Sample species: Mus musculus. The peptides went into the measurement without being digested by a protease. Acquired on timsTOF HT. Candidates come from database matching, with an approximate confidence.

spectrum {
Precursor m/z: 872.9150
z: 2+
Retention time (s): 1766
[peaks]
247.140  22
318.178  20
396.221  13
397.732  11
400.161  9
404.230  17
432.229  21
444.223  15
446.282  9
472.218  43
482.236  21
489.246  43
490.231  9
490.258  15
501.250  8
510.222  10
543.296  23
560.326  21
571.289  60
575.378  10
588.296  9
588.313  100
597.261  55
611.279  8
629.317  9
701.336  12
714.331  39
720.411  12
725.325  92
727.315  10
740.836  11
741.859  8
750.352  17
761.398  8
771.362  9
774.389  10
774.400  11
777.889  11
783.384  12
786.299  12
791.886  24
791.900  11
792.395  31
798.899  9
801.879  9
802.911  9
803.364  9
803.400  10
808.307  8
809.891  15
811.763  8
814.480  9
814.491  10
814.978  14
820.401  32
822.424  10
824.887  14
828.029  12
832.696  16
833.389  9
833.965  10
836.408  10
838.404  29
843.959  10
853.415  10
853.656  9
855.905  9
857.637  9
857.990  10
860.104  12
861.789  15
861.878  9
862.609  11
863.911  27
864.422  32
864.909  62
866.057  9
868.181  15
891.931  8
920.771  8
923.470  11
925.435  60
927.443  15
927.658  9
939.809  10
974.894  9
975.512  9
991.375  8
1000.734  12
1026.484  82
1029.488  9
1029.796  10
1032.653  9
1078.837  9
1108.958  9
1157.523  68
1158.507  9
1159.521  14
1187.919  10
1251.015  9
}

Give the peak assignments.
ion	m/z
b3	318.178
b5-NH3	472.218
y4	482.236
b5	489.246
b6-NH3	571.289
b6	588.313
y5	597.261
b7-H2O	701.336
y13++	714.331
y6	725.325
b14++	791.886
b8	820.401
y7	838.404
parent-H2O++	863.911
y8	925.435
y9	1026.484
y10	1157.523

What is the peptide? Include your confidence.
1. VFANGVMTSIQDRYGS (confidence 0.90)

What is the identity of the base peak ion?
The peak at m/z 588.313 comes from b6, that is, the first 6 residues (VFANGV), charge 1+.

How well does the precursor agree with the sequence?
Referenced to the computed m/z of 872.9198, the error is -5.5 ppm.

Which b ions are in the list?
b3, b5, b6, b8 and b14.

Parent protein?
ADP-ribosylation factor GTPase-activating protein 3 (Arfgap3, Q9D8S3), residues 508 to 523.